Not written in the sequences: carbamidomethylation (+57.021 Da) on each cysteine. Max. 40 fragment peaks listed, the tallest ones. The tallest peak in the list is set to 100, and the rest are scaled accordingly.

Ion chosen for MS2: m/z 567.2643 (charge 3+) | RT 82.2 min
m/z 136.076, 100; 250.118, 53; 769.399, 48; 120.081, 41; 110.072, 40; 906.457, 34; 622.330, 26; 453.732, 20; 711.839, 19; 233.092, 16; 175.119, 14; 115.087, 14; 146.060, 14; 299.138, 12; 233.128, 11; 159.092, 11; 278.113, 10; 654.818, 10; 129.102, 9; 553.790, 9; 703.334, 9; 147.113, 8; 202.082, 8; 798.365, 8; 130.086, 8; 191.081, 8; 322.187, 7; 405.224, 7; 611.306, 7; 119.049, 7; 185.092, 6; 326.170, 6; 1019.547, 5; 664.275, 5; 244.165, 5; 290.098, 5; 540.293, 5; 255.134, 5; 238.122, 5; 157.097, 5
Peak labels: imm. Y at 136.076 | a(2) at 250.118 | y(6) at 769.399 | imm. F at 120.081 | imm. H at 110.072 | y(7) at 906.457 | y(5) at 622.330 | y(7)^2+ at 453.732 | y(12)^2+ at 711.839 | y(1) at 175.119 | b(2) at 278.113 | y(11)^2+ at 654.818 | y(9)^2+ at 553.790 | y(12)-NH3^2+ at 703.334 | internal-NS at 202.082 | y(2) at 322.187 | y(10)^2+ at 611.306 | y(8) at 1019.547 | internal-SDS at 290.098
Plausible peptides: {"NYNSDSLHFSNVFR": 0.99}
Chemical formula: C75H106N22O24
Calculated monoisotopic mass: 1698.7750 Da
Mass error: -2.3 ppm
Bonds covered: 10 of 13
Protein's organism: Homo sapiens
Precursor neutral mass: 1698.771 Da
Residues the ladder does not order: N1-Y2, S10-V12

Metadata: The specimen is from Homo sapiens. Recorded for this sample: extract: depleted plasma, basic reversed-phase peptide fraction; fraction: 4. Fragmentation was done with HCD.